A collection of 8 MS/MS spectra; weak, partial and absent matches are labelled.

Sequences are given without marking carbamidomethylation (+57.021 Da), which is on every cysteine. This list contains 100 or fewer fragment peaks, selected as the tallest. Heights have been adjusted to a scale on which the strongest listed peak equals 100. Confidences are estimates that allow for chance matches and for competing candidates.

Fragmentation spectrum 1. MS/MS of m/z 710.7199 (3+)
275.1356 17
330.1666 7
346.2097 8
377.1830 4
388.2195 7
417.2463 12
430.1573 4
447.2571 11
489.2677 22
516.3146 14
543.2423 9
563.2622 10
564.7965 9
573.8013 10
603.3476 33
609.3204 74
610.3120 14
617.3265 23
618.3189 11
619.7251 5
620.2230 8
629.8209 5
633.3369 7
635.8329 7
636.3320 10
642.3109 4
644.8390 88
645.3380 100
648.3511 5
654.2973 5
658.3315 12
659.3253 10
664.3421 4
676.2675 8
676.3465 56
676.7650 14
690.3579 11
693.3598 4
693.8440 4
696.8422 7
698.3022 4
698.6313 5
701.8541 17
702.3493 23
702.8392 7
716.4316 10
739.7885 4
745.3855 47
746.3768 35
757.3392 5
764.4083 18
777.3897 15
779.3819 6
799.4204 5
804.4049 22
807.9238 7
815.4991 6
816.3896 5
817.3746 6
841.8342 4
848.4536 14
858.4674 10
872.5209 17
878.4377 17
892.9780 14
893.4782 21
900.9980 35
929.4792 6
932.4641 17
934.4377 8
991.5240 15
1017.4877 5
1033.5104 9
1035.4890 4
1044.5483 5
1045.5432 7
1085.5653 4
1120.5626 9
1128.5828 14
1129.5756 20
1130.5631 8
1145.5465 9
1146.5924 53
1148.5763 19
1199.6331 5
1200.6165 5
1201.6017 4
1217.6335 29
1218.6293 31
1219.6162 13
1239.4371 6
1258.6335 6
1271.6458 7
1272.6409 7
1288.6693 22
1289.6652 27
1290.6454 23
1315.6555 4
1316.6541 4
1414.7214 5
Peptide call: TDIPQFDSIQIGVISVAAQK
Reliability: 0.90
Cleavages seen: 12 of 19
Peak assignments:
901.00  y17++
603.35  y6
702.35  b6
872.52  y9
516.31  y5
417.25  y4
716.43  y7
1145.55  b10
346.21  y3
330.17  b3
815.50  y8
817.37  b7
1258.63  b11
1017.49  b9
1414.72  b13
1316.65  b12 M+1
1315.66  b12

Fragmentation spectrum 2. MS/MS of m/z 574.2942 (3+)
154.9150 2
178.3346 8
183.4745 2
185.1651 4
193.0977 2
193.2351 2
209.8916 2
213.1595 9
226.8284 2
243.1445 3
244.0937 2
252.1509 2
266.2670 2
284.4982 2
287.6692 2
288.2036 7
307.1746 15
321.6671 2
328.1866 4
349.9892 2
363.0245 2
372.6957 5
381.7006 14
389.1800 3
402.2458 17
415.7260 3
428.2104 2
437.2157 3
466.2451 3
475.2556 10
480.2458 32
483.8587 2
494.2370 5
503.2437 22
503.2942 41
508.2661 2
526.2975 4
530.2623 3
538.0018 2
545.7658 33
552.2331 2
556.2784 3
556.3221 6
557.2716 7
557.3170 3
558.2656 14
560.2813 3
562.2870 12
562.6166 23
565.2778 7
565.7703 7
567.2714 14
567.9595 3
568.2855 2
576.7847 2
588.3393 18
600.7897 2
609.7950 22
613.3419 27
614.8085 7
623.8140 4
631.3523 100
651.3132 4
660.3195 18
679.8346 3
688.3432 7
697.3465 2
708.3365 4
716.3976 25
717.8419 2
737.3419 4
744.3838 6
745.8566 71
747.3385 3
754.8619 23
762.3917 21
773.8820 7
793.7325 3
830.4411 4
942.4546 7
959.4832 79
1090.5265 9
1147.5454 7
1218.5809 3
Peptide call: VIDFLQNEMGATNIR
Reliability: 0.99
Cleavages seen: 12 of 14
Peak assignments:
631.35  y6
959.48  b8
745.86  y13-H2O++
503.29  y4
613.34  y6-H2O
716.40  b6
754.86  y13++
503.24  y9++
762.39  y7
588.34  b5
402.25  y3
307.17  y6-H2O++
381.70  y7++
567.27  y10++
558.27  y10-H2O++
475.26  b4
213.16  b2
1090.53  b9
614.81  y11-H2O++
942.45  b8-NH3
688.34  y12-H2O++
1147.55  b10
288.20  y2
744.38  y7-H2O
556.32  y5-H2O
494.24  y9-H2O++
372.70  y7-H2O++
328.19  b3
623.81  y11++
185.17  a2
830.44  b7
1218.58  b11
437.22  y8-H2O++
243.14  y4-H2O++
568.29  precursor-H2O+++
287.67  y5++
697.35  y12++
244.09  int NE
252.15  y4++

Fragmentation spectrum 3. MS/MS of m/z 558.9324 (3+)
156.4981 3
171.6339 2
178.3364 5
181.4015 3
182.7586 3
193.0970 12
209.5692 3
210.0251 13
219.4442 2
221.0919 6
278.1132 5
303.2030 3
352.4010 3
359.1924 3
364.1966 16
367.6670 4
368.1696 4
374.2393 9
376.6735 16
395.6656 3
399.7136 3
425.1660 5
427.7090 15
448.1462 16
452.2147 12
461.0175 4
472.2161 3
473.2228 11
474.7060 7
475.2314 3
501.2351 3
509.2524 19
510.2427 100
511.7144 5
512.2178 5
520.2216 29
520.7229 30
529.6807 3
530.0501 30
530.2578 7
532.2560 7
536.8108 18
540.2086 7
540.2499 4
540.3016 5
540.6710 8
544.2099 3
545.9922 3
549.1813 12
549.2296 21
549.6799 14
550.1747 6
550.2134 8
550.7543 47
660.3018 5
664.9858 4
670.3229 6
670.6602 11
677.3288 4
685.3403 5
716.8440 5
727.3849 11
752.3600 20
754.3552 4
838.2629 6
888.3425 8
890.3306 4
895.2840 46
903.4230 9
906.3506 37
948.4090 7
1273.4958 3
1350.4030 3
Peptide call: GKFDDEGGAAPNNNLR
Reliability: 0.60
Peak assignments:
364.20  y6++
727.38  y6
474.71  b10++
948.41  b10
399.71  y7++

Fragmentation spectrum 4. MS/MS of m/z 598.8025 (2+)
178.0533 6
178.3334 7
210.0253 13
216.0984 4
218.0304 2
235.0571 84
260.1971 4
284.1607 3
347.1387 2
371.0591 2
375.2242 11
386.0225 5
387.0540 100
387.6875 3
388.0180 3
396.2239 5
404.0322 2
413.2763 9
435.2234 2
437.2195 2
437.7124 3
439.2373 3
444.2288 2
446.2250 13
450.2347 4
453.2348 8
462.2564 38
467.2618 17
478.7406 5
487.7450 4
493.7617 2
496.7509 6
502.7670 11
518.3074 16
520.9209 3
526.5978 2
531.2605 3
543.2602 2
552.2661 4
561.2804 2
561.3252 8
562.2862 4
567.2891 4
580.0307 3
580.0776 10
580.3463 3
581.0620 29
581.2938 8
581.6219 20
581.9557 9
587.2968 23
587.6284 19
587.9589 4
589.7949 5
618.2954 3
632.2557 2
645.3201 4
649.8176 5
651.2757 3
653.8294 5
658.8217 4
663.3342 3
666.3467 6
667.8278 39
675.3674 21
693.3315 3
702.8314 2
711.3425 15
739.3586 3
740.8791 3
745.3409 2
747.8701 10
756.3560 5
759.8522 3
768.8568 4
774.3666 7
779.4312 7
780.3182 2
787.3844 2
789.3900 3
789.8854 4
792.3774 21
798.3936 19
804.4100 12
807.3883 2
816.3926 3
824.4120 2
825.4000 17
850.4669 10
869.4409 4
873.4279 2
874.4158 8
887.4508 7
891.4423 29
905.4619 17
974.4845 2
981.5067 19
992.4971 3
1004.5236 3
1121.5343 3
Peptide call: SQMALDVFASK
Reliability: 0.90
Cleavages seen: 4 of 10
Peak assignments:
981.51  y9
850.47  y8
874.42  b8-H2O
779.43  y7
666.35  y6
589.79  precursor-H2O++
216.10  b2
531.26  b5
347.14  b3
435.22  y4-NH3

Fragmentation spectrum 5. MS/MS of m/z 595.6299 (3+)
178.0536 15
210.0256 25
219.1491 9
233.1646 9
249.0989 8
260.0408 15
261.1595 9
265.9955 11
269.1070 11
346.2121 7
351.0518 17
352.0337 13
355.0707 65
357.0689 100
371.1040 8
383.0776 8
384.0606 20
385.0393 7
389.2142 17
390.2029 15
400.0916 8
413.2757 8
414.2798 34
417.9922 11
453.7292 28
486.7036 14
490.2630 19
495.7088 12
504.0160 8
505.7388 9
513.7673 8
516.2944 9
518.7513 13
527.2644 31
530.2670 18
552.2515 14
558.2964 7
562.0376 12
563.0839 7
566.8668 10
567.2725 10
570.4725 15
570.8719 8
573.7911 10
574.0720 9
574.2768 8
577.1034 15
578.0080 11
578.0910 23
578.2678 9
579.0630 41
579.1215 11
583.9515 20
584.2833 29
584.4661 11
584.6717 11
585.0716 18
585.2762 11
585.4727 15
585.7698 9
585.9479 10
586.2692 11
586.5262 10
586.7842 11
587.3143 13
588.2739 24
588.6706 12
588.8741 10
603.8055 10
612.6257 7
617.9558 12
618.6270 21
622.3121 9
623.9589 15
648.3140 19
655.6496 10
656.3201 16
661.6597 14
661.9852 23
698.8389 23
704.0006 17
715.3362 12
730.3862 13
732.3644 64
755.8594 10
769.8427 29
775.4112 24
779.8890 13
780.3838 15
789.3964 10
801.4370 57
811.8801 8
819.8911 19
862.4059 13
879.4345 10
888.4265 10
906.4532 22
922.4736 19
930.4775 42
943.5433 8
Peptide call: AHPELLNMFNQTNQK
Reliability: 0.99
Cleavages seen: 8 of 14
Peak assignments:
732.36  y6
527.26  b9++
584.28  b10++
453.73  b8++
775.41  b7
698.84  b12++
906.45  b8
819.89  b14++
490.26  y4
648.31  b11++
389.21  y3
780.38  y13-NH3++
518.75  b9-NH3++
779.89  y13-H2O++
862.41  y7-NH3
715.34  y6-NH3
879.43  y7
755.86  b13++
505.74  y8++

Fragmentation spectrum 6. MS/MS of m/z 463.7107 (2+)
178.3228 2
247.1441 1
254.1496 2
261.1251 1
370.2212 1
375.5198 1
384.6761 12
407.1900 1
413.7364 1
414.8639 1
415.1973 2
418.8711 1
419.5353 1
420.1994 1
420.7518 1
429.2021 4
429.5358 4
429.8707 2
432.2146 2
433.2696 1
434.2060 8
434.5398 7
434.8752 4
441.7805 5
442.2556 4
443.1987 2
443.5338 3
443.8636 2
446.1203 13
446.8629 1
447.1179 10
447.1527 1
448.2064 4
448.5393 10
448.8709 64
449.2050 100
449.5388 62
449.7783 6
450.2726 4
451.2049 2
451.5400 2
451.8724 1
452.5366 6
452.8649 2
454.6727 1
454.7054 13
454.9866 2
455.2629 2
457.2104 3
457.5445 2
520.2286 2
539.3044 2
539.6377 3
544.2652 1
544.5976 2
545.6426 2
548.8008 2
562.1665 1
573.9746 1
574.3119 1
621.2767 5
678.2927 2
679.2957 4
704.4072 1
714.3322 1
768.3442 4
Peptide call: SAFTCNAR
Reliability: 0.90
Cleavages seen: 3 of 7
Peak assignments:
454.71  precursor-H2O++
384.68  y6++
621.28  y5
768.34  y6
520.23  y4
407.19  b4

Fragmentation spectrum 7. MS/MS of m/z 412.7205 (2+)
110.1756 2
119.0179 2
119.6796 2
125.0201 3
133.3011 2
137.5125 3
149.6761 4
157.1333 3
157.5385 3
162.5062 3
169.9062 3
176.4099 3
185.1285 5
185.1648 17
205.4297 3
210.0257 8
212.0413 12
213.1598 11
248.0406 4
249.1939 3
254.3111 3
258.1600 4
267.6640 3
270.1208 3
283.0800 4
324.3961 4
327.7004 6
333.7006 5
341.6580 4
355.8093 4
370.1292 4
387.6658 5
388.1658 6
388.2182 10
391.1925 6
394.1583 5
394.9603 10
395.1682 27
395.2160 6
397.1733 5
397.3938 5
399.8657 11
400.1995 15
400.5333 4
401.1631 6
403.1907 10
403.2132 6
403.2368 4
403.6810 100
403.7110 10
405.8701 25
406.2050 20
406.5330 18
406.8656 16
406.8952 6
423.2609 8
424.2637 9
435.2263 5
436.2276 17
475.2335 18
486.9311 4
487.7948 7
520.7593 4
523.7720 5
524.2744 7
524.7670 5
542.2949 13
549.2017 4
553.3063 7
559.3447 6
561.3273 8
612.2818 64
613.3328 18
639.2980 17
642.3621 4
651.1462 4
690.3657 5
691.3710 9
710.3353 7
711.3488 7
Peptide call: LVNMGYK
Reliability: 0.60
Peak assignments:
612.28  y5
185.16  a2
213.16  b2
403.71  precursor-H2O++
711.35  y6

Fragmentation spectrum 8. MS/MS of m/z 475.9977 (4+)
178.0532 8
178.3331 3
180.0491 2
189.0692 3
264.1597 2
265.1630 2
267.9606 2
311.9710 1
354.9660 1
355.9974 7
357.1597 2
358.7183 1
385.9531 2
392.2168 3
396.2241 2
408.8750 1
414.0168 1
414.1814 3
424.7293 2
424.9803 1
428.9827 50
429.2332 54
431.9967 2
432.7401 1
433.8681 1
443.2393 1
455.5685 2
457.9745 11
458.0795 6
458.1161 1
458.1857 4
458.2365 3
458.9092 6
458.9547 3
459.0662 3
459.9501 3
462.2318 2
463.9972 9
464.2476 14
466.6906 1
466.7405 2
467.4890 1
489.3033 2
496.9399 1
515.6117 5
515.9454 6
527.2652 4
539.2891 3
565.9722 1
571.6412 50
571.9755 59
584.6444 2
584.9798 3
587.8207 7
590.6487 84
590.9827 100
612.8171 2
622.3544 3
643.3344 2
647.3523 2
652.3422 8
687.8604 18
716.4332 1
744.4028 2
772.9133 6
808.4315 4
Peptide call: MGPAGLAESHPHNIQITK
Reliability: 0.99
Cleavages seen: 11 of 17
Peak assignments:
590.98  y17+++ M+1
590.65  y17+++
571.98  y16+++ M+1
429.23  y16++++ M+1
571.64  y16+++
428.98  y16++++
687.86  y12++
652.34  y11++
587.82  y10++
458.91  y12+++
515.95  y14+++ M+1
772.91  y14++
515.61  y14+++
808.43  y15++
527.27  b6
539.29  y15+++
189.07  b2
392.22  y10+++
414.18  b5
489.30  y4
643.33  y11-H2O++
357.16  b4
744.40  y13++
443.24  y17++++
433.87  b13+++
716.43  y6
358.72  y6++

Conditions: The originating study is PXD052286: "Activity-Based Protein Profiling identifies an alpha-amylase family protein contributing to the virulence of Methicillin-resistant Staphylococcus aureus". The sample was prepared from Staphylococcus aureus. The digest was prepared with trypsin. MS2 spectra: CID, acquired on LTQ Orbitrap.